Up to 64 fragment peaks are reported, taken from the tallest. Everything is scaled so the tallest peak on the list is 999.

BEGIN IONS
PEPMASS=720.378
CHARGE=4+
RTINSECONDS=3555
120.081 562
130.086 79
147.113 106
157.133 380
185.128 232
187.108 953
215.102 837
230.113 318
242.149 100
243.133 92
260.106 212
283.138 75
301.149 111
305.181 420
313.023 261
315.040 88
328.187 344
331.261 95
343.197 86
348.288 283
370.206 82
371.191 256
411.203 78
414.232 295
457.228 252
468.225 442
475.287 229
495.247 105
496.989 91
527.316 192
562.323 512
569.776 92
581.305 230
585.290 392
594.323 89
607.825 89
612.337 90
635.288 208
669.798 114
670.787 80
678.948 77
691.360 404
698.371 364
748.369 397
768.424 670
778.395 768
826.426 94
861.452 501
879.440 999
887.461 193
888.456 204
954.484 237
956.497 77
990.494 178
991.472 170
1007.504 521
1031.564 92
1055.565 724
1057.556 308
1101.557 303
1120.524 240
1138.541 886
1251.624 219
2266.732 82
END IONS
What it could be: {"DVLEQIQQFLATQLIMQTSESGISAK": "secure, 99%"}
Mods: none | Elemental formula: C125H208N32O43S | Calculated mass: 2877.4794 Da | Share of listed intensity explained: 67% | Protein: Bromodomain-containing protein 8 (BRD8, Q9H0E9) | Precursor neutral mass: 2877.483 Da | Order not fixed by the main ion series: D1-V2, L10-L14, G22-I23, S24-A25
Explained peaks:
120.081	imm F
130.086	y1-NH3
147.113	y1
157.133	int. LA-CO
185.128	int. LA
187.108	a2
215.102	b2
230.113	int. TQ
242.149	int. QI
243.133	int. LE
260.106	int. MQ
283.138	int. ATQ-H2O
301.149	int. ATQ
305.181	y3
328.187	b3
343.197	int. TQL
370.206	int. QIQ
371.191	int. LEQ
414.232	int. LATQ
457.228	b4
475.287	y5
495.247	y10-H2O++
562.323	y6
569.776	y11++
585.290	b5
691.360	y7
698.371	b6
778.395	y8
826.426	b7
879.440	y9
954.484	b8
1007.504	y10
1101.557	b9
1120.524	y11-H2O
1138.541	y11
1251.624	y12

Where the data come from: Sample organism: Homo sapiens. Proteolytic enzyme: trypsin. Fragmentation by HCD.